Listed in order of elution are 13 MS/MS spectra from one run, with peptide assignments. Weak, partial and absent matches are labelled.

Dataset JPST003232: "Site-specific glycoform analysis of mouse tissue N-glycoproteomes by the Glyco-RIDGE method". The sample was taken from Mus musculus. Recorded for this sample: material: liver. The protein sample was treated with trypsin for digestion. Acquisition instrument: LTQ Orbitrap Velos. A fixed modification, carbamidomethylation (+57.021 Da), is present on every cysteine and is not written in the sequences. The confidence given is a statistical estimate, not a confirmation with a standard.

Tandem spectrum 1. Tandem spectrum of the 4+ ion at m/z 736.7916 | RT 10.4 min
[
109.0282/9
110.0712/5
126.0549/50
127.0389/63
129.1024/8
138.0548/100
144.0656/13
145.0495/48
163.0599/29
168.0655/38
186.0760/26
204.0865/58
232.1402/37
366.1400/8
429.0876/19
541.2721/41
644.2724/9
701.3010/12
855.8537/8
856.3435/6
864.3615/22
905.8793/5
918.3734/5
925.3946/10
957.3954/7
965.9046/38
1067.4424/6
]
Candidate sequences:
1. KPCN[Glycan:HexNAc2Hex5]TSDSHCPPDGR - 0.90
Intensity explained: 62%; Protein match: Pantetheinase (Vnn1, Q9Z0K8); Precursor neutral mass: 2943.137 Da
Fragment assignments:
  110.07 imm. H
  138.05 oxonium HexNAc fragment
  144.07 oxonium HexNAc fragment
  168.07 oxonium HexNAc-2H2O
  186.08 oxonium HexNAc-H2O
  204.09 oxonium HexNAc
  232.14 y2
  366.14 oxonium HexHexNAc
  541.27 y5
  644.27 Y1³⁺
  701.30 y6
  864.36 Y0²⁺
  925.39 y8
  965.90 Y1²⁺
  1067.44 Y2²⁺

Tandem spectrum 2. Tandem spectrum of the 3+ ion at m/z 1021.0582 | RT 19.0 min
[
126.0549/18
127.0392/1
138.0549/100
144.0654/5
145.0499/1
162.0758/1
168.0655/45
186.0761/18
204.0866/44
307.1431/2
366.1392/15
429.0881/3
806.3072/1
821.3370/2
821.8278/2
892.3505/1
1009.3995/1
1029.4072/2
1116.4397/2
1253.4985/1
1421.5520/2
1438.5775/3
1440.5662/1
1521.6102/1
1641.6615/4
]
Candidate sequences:
1. AN[Glycan:HexNAc4Hex5]HSHSGDYYCK - 0.90
Intensity explained: 88%; Precursor neutral mass: 3060.153 Da
Fragment assignments:
  138.05 oxonium HexNAc fragment
  144.07 oxonium HexNAc fragment
  162.08 b3²⁺
  168.07 oxonium HexNAc-2H2O
  186.08 oxonium HexNAc-H2O
  204.09 oxonium HexNAc
  307.14 y2
  366.14 oxonium HexHexNAc
  821.34 Y1²⁺
  892.35 y7
  1029.41 y8
  1116.44 y9
  1253.50 y10
  1438.58 Y0
  1641.66 Y1

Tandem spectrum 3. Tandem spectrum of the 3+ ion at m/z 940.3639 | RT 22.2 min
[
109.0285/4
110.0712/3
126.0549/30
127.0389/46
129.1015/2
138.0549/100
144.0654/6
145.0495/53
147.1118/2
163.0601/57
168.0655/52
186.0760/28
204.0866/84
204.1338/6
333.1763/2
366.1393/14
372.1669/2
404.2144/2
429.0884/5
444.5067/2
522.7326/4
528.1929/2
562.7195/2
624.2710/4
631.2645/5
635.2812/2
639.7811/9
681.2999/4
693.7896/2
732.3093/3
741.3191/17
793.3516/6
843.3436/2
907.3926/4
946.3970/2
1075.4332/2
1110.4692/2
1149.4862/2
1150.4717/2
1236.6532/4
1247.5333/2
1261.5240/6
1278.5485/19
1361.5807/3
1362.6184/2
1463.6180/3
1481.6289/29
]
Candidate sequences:
1. FSHN[Glycan:HexNAc2Hex7]GTCAAEGK - 0.90
Intensity explained: 62%; Protein match: Complement factor I (Cfi, Q61129); Precursor neutral mass: 2818.070 Da
Fragment assignments:
  110.07 imm. H
  129.10 y1-H2O
  138.05 oxonium HexNAc fragment
  144.07 oxonium HexNAc fragment
  147.11 y1
  168.07 oxonium HexNAc-2H2O
  186.08 oxonium HexNAc-H2O
  204.09 oxonium HexNAc
  204.13 y2
  333.18 y3
  366.14 oxonium HexHexNAc
  372.17 b3
  404.21 y4
  522.73 y10²⁺
  528.19 oxonium Hex2HexNAc
  635.28 y6
  639.78 Y0²⁺
  741.32 Y1²⁺
  793.35 y8
  907.39 y9
  946.40 b9
  1075.43 b10
  1278.55 Y0
  1481.63 Y1

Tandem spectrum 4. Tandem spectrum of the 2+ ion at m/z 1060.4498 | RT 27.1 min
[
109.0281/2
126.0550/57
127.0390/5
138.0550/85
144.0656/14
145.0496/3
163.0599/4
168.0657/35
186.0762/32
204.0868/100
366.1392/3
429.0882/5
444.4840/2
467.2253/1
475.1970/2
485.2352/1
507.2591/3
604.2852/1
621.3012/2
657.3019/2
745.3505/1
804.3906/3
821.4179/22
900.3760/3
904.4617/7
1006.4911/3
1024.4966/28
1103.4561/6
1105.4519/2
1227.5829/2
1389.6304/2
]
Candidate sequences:
1. SLN[Glycan:HexNAc4Hex3]CTVK - 0.90
Intensity explained: 76%; Precursor neutral mass: 2118.885 Da
Fragment assignments:
  138.06 oxonium HexNAc fragment
  144.07 oxonium HexNAc fragment
  168.07 oxonium HexNAc-2H2O
  186.08 oxonium HexNAc-H2O
  204.09 oxonium HexNAc
  366.14 oxonium HexHexNAc
  475.20 b4
  507.26 y4
  604.29 y5-NH3
  621.30 y5
  657.30 b6-H2O
  821.42 Y0
  1024.50 Y1
  1227.58 Y2
  1389.63 Y3

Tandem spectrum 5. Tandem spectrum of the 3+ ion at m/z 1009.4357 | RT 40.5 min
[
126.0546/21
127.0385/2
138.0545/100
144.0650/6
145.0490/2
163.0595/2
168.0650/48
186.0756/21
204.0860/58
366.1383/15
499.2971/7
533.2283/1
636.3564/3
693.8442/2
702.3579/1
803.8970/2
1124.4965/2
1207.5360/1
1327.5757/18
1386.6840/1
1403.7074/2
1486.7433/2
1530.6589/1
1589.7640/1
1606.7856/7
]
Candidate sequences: no reliable match
Precursor neutral mass: 3025.285 Da

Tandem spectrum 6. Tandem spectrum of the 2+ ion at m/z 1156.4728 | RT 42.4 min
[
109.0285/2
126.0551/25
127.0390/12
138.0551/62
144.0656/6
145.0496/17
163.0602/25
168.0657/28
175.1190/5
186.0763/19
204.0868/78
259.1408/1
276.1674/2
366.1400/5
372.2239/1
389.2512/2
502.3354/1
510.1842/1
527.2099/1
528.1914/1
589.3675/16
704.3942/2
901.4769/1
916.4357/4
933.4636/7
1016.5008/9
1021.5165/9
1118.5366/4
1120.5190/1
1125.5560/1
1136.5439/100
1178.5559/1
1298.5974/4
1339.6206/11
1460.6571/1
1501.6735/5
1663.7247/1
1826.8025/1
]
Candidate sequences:
1. DN[Glycan:HexNAc2Hex6]DSLITR - 0.90
Intensity explained: 75%; Protein match: Cholinesterase (Bche, Q03311); Precursor neutral mass: 2310.931 Da
Fragment assignments:
  138.06 oxonium HexNAc fragment
  144.07 oxonium HexNAc fragment
  168.07 oxonium HexNAc-2H2O
  175.12 y1
  186.08 oxonium HexNAc-H2O
  204.09 oxonium HexNAc
  259.14 y2-NH3
  276.17 y2
  366.14 oxonium HexHexNAc
  372.22 y3-NH3
  389.25 y3
  502.34 y4
  527.21 b5-H2O
  528.19 oxonium Hex2HexNAc
  589.37 y5
  704.39 y6
  933.46 Y0
  1136.54 Y1
  1339.62 Y2
  1501.67 Y3
  1663.72 Y4

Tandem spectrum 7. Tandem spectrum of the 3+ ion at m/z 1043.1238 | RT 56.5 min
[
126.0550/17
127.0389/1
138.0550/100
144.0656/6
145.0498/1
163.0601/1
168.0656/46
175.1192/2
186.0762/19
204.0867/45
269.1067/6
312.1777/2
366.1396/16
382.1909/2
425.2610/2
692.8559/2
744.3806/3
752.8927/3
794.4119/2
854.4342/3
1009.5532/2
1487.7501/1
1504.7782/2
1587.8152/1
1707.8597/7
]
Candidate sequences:
1. MHLN[Glycan:HexNAc4Hex5]GSNVQVLHR - 0.90
Intensity explained: 90%; Protein match: Prolow-density lipoprotein receptor-related protein 1 (Lrp1, Q91ZX7); Precursor neutral mass: 3126.350 Da
Fragment assignments:
  138.06 oxonium HexNAc fragment
  144.07 oxonium HexNAc fragment
  168.07 oxonium HexNAc-2H2O
  175.12 y1
  186.08 oxonium HexNAc-H2O
  204.09 oxonium HexNAc
  269.11 b2
  312.18 y2
  366.14 oxonium HexHexNAc
  382.19 b3
  425.26 y3
  752.89 Y0²⁺
  854.43 Y1²⁺
  1009.55 y9
  1504.78 Y0
  1707.86 Y1

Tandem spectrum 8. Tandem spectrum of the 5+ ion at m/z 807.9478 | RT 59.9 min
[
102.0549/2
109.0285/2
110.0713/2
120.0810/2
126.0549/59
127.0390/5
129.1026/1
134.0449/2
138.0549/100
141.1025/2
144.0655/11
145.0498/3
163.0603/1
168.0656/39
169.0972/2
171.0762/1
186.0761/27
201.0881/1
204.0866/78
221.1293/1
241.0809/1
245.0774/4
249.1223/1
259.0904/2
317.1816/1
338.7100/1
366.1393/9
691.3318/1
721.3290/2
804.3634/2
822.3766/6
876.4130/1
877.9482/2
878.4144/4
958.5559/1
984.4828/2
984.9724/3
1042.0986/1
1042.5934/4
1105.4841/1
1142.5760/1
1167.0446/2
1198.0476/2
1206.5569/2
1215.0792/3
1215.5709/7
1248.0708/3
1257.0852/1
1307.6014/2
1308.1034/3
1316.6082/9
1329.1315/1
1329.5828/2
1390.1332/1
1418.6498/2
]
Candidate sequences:
1. FTFTSHTPGEHQICLHSNSTK, glycosylated (about 1607 Da of glycan, composition uncertain) - 0.90
Precursor neutral mass: 4034.703 Da
Fragment assignments:
  102.05 imm. E
  110.07 imm. H
  120.08 imm. F
  129.10 y1-H2O
  138.05 oxonium HexNAc fragment
  144.07 oxonium HexNAc fragment
  168.07 oxonium HexNAc-2H2O
  186.08 oxonium HexNAc-H2O
  204.09 oxonium HexNAc
  221.13 a2
  249.12 b2
  317.18 y3-H2O
  366.14 oxonium HexHexNAc
  721.33 b6
  804.36 b7-H2O
  822.38 b7
  1105.48 b10
  1215.08 Y0²⁺
  1215.57 Y0²⁺ iso1
  1307.60 y11-NH3
  1316.61 Y1²⁺

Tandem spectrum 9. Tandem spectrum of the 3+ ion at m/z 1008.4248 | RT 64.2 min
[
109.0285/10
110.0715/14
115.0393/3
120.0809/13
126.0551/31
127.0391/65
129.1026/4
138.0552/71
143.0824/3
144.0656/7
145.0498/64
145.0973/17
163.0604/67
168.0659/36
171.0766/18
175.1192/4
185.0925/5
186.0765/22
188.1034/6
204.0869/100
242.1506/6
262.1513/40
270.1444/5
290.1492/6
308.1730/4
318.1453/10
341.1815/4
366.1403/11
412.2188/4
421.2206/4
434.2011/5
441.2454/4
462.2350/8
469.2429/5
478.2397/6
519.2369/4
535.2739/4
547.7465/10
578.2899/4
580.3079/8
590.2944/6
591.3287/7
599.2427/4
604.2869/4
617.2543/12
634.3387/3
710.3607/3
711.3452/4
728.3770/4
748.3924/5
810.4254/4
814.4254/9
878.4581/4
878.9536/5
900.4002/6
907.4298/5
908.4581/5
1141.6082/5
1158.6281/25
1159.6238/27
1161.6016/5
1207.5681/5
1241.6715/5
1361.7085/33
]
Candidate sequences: none found
Precursor neutral mass: 3022.253 Da

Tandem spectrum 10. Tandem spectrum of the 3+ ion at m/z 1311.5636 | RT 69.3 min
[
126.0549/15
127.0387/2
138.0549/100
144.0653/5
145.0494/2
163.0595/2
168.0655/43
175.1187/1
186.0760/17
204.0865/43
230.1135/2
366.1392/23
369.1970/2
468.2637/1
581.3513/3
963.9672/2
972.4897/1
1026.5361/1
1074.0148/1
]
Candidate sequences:
1. TQLTCSLN[Glycan:HexNAc5Hex6]SSGVDIVGHR via the M+1 peak - 0.90
Intensity explained: 92%; Protein match: Basigin (Bsg, P18572); Precursor neutral mass: 3931.669 Da (M+1 peak)
Fragment assignments:
  138.05 oxonium HexNAc fragment
  144.07 oxonium HexNAc fragment
  168.07 oxonium HexNAc-2H2O
  175.12 y1
  186.08 oxonium HexNAc-H2O
  204.09 oxonium HexNAc
  230.11 b2
  366.14 oxonium HexHexNAc
  369.20 y3
  468.26 y4
  581.35 y5
  972.49 Y0²⁺
  1026.54 y10
  1074.01 Y1²⁺

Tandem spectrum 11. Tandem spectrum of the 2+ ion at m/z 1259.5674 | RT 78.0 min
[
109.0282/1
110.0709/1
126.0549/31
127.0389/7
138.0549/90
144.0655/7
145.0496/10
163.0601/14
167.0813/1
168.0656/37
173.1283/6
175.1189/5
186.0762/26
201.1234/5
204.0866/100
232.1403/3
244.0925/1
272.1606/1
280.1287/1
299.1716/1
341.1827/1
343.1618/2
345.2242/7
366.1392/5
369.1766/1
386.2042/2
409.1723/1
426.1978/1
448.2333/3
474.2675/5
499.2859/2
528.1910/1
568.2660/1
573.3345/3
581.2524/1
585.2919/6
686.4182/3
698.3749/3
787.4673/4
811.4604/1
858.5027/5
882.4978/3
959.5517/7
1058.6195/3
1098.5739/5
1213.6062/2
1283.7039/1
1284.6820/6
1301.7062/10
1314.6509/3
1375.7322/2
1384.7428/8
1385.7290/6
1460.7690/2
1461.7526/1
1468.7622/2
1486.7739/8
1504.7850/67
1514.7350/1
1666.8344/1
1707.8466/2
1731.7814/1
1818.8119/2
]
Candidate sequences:
1. EN[Glycan:HexNAc2Hex5]VTATLVELGR - 0.90
Intensity explained: 73%; Precursor neutral mass: 2517.120 Da
Fragment assignments:
  138.05 oxonium HexNAc fragment
  144.07 oxonium HexNAc fragment
  168.07 oxonium HexNAc-2H2O
  173.13 internal VT-CO
  175.12 y1
  186.08 oxonium HexNAc-H2O
  201.12 internal VT
  204.09 oxonium HexNAc
  232.14 y2
  244.09 b2
  272.16 internal VTA
  343.16 b3
  345.22 y3
  366.14 oxonium HexHexNAc
  386.20 internal NVTA
  426.20 b4-H2O
  474.27 y4
  528.19 oxonium Hex2HexNAc
  573.33 y5
  686.42 y6
  787.47 y7
  858.50 y8
  959.55 y9
  1058.62 y10
  1301.71 Y0
  1504.79 Y1

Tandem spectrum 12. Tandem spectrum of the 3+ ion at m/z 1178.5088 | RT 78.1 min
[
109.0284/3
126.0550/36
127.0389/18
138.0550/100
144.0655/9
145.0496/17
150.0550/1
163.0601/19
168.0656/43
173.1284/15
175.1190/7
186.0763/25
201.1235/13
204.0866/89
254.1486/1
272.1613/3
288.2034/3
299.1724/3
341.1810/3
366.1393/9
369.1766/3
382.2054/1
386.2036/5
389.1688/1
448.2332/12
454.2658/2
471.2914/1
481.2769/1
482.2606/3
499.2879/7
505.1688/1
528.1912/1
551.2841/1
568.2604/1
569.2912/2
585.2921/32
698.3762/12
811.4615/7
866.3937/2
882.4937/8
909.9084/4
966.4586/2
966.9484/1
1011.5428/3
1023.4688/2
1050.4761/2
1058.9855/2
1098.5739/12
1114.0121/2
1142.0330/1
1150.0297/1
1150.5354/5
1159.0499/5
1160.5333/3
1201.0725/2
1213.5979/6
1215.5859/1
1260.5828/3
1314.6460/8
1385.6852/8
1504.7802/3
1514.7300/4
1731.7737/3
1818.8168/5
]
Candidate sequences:
1. TVAN[Glycan:HexNAc2Hex5]LSGCEATDSEALIHCLR - 0.90
Intensity explained: 80%; Protein match: Pyrethroid hydrolase Ces2a (Ces2a, Q8QZR3); Precursor neutral mass: 3532.505 Da
Fragment assignments:
  138.06 oxonium HexNAc fragment
  144.07 oxonium HexNAc fragment
  168.07 oxonium HexNAc-2H2O
  173.13 a2
  175.12 y1
  186.08 oxonium HexNAc-H2O
  201.12 b2
  204.09 oxonium HexNAc
  254.15 b3-H2O
  272.16 b3
  288.20 y2
  299.17 internal ANL
  341.18 y5-NH3²⁺
  366.14 oxonium HexHexNAc
  369.18 b4-NH3
  386.20 b4
  448.23 y3
  471.29 a5
  481.28 b5-H2O
  482.26 b5-NH3
  499.29 b5
  528.19 oxonium Hex2HexNAc
  568.26 y4-NH3
  569.29 b6-NH3
  585.29 y4
  698.38 y5
  811.46 y6
  866.39 y15²⁺
  882.49 y7
  909.91 y16²⁺
  966.46 y17²⁺
  1011.54 y8
  1023.47 y18²⁺
  1050.48 y19-NH3²⁺
  1058.99 y19²⁺
  1098.57 y9
  1159.05 Y0²⁺
  1213.60 y10
  1260.58 Y1²⁺
  1314.65 y11
  1385.69 y12
  1514.73 y13
  1731.77 y15
  1818.82 y16

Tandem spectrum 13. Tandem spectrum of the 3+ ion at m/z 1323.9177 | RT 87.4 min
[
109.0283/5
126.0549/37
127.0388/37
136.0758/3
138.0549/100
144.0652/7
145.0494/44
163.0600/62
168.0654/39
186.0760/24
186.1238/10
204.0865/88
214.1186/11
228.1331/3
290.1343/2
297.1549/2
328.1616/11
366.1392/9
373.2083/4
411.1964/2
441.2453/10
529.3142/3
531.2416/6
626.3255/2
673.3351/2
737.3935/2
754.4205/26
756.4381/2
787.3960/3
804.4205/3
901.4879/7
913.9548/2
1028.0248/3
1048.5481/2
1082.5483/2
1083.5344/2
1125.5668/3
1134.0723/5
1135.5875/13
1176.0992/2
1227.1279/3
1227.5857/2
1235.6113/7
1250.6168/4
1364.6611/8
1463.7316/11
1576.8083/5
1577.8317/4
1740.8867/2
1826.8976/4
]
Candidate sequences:
1. NVNISYIVNDSFFPQRPEK plus an N-glycan of composition HexNAc2Hex8 (+1702.581 Da), site not determined - 0.90
Precursor neutral mass: 3968.731 Da
Fragment assignments:
  136.08 imm. Y
  138.05 oxonium HexNAc fragment
  144.07 oxonium HexNAc fragment
  168.07 oxonium HexNAc-2H2O
  186.08 oxonium HexNAc-H2O
  186.12 a2
  204.09 oxonium HexNAc
  214.12 b2
  228.13 internal NI
  328.16 b3
  366.14 oxonium HexHexNAc
  373.21 y3
  441.25 b4
  529.31 y4
  673.34 b6-H2O
  737.39 y6-NH3
  754.42 y6
  787.40 b7-NH3
  804.42 b7
  901.49 y7
  913.95 y15²⁺
  1048.55 y8
  1134.07 Y0²⁺
  1135.59 y9
  1235.61 Y1²⁺
  1250.62 y10
  1364.66 y11
  1463.73 y12
  1576.81 y13
  1826.90 y15